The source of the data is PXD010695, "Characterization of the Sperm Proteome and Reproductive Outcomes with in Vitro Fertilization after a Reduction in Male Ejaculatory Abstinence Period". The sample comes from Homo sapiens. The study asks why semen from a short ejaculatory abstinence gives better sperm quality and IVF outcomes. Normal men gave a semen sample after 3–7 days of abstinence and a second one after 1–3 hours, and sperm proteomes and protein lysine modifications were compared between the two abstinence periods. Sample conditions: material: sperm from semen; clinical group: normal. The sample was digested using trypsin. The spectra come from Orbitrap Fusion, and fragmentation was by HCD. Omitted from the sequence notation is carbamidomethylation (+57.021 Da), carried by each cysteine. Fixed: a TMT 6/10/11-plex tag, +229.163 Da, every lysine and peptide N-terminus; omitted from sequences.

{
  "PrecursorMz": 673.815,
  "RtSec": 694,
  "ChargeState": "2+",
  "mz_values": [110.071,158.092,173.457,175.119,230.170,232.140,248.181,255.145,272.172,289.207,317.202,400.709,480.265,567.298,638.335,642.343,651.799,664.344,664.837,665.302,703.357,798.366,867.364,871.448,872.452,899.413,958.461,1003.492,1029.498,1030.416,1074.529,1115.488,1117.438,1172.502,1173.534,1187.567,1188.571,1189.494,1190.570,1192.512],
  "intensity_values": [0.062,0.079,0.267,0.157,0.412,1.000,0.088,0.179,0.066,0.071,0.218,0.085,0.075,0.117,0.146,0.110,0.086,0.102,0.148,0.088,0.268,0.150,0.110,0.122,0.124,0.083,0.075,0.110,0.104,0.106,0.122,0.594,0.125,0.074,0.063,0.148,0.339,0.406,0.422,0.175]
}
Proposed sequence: SYSACTTDGR - very high
Molecular formula: C51[13C]4H88N15[15N]O21S; Theoretical neutral mass: 1345.6135 Da; Intensity explained: 46%; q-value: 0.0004; Precursor neutral mass: 1345.615 Da
Peak assignments: 175.12 is y(1); 232.14 is y(2); 867.36 is y(8); 317.20 is b(1); 480.27 is b(2); 567.30 is b(3); 638.34 is b(4); 798.37 is b(5); 899.41 is b(6); 1115.49 is b(8); 1172.50 is b(9); 158.09 is y(1)-NH3; 289.21 is a(1); 665.30 is p-NH3²⁺; 230.17 is intact tag